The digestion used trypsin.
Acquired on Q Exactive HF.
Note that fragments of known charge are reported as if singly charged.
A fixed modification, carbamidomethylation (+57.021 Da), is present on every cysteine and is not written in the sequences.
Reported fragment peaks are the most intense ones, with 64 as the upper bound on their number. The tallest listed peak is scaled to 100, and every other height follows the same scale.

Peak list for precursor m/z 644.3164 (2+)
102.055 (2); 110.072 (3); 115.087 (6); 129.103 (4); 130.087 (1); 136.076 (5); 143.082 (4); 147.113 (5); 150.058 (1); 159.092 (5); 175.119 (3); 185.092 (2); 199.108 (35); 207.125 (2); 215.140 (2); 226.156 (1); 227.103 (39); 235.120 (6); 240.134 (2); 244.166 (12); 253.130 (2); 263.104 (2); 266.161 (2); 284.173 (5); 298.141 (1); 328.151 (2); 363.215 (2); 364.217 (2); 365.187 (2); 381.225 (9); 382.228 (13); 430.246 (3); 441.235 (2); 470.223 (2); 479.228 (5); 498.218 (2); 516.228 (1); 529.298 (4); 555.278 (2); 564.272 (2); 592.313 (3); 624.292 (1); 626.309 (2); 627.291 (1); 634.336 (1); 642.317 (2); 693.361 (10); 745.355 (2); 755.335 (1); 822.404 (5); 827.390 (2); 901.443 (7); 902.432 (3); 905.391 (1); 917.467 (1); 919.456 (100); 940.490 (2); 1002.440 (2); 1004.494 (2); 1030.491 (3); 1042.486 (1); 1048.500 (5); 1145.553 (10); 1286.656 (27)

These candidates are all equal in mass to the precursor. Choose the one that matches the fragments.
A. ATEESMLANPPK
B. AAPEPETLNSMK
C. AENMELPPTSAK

Final answer: B, AAPEPETLNSMK. b and y ions matched: 2 for A, 11 for B and 1 for C.

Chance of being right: 0.99
Interpreted peaks: y1 = 147.113, y3 = 365.187, y4 = 479.228, y5 = 592.313, y6 = 693.361, y7 = 822.404, y8 = 919.456, y9 = 1048.500, y10 = 1145.553, b2 = 143.082, b3 = 240.134, y1-H2O = 129.103, y1-NH3 = 130.087, y8-H2O = 901.443, y8-NH3 = 902.432, y9-H2O = 1030.491, y10-H2O^2+ = 564.272, a2 = 115.087, internal-PE-CO = 199.108, internal-TL = 215.140, internal-PE = 227.103, internal-APE = 298.141, internal-PET = 328.151, internal-PETL = 441.235, internal-PETLN = 555.278, imm. E = 102.055